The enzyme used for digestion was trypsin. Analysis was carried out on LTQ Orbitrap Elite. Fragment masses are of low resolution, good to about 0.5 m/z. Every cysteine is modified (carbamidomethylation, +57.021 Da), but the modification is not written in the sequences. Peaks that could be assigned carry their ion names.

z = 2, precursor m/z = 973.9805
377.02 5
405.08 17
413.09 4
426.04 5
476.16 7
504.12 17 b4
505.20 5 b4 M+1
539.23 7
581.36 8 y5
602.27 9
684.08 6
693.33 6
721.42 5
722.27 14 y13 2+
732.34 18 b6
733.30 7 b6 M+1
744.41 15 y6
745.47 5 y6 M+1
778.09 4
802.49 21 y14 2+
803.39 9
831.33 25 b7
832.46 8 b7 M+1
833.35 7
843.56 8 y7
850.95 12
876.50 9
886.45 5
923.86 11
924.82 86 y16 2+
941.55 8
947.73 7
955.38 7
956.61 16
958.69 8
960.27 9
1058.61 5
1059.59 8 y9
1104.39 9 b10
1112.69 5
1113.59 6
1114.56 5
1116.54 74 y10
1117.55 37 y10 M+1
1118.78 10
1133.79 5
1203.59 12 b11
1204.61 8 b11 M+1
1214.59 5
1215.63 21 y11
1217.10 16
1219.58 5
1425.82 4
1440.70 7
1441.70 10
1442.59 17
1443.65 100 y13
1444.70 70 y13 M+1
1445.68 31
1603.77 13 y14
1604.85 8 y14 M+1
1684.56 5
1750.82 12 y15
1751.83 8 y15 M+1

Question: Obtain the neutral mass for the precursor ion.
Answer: 1945.946 Da, the result of (m/z minus 1.00728) times 2.

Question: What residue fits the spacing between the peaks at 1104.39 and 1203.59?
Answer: For a gap of 99.20, the match is valine (V), with residue mass 99.07.

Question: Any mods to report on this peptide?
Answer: Yes. To be listed: a SILAC label on K17.

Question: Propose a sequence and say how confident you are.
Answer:
* VPFCPMVGSEVYSTEIK(+4.03) - near certain

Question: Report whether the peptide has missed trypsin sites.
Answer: Missed cleavages: none.

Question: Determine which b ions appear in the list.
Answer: b4, b6, b7, b10 and b11.

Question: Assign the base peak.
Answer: The identity of the m/z 1443.65 peak is y13: the last 13 residues (PMVGSEVYSTEIK), charge 1+.